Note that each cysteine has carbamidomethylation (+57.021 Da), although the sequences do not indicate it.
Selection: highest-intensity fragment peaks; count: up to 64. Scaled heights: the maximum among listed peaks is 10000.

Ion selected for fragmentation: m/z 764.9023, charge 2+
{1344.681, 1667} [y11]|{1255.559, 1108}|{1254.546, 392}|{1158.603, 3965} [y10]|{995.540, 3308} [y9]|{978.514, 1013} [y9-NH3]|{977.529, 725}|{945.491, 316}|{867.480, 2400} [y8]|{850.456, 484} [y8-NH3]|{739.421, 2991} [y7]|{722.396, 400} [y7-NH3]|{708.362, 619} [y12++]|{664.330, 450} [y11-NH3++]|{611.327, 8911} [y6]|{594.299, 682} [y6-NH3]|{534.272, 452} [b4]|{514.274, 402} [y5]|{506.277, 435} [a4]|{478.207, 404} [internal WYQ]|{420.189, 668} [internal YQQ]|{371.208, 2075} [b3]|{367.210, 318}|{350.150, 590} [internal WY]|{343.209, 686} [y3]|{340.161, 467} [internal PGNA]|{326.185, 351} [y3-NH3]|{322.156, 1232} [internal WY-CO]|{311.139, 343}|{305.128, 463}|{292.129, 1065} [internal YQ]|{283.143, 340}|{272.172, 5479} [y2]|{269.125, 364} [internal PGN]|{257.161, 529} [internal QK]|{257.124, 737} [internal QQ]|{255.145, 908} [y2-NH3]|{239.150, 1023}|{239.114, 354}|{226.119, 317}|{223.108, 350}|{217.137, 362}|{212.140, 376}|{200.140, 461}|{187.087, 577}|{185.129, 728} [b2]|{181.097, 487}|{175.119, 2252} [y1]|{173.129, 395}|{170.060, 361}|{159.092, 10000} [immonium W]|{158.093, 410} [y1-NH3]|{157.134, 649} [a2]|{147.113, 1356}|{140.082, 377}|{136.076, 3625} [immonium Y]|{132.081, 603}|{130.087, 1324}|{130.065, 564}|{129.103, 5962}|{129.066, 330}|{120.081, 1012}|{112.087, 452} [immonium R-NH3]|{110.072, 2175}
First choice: LAWYQQKPGNAPR, probability 99%
Error: -3.0 ppm; Intensity explained: 73%; Cleavages seen: 11 of 12; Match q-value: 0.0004; Precursor neutral mass: 1527.790 Da; Stretches of unproven order: G9-N10

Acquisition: enzyme=trypsin. Acquisition instrument: Q Exactive.